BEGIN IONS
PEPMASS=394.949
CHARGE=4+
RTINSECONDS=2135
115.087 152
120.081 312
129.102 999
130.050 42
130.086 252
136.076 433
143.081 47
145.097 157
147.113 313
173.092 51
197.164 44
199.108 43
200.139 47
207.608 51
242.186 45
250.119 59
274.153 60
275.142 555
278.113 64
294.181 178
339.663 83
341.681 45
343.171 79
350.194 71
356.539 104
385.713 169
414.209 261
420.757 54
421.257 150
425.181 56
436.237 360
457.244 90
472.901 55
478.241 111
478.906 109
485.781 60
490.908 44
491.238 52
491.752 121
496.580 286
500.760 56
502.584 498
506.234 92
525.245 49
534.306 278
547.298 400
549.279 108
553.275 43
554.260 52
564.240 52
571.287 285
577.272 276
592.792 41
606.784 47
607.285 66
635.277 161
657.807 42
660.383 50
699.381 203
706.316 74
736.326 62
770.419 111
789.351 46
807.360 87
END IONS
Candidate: AARDYETAKNYFK
Match confidence: high, 99%
Formula: C71H105N19O22 | Calculated mass: 1575.7682 Da | Share of listed intensity explained: 68% | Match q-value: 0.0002 | Protein: Double-stranded RNA-specific adenosine deaminase (ADAR, P55265) | Location: 1188-1200 | Observed mass: 1575.767 Da | Stretches of unproven order: R3-D4
Fragment matches:
147.113 y1
294.181 y2
457.244 y3
571.287 y4
699.381 y5
350.194 y5(2+)
770.419 y6
385.713 y6(2+)
436.237 y7(2+)
500.760 y8(2+)
478.906 y11(3+)
502.584 y12(3+)
143.081 b2
414.209 b4
207.608 b4(2+)
577.272 b5
706.316 b6
807.360 b7
129.102 y1-18
130.086 y1-17
553.275 y4-18
554.260 y4-17
341.681 y5-17(2+)
491.752 y8-18(2+)
789.351 b7-18
115.087 a2
549.279 a5
145.097 int TA-28
173.092 int TA
200.139 int AK
250.119 int NY-28
278.113 int NY
343.171 int ARD
425.181 int NYF
506.234 int ARDY
564.240 int RDYE
120.081 imm(F)
136.076 imm(Y)

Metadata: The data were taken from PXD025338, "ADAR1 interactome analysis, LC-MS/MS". The sample was prepared from Homo sapiens. Conditions of this sample: strain: HEK-293T; material: cells. Enzyme: trypsin. Acquisition: HCD on Q Exactive.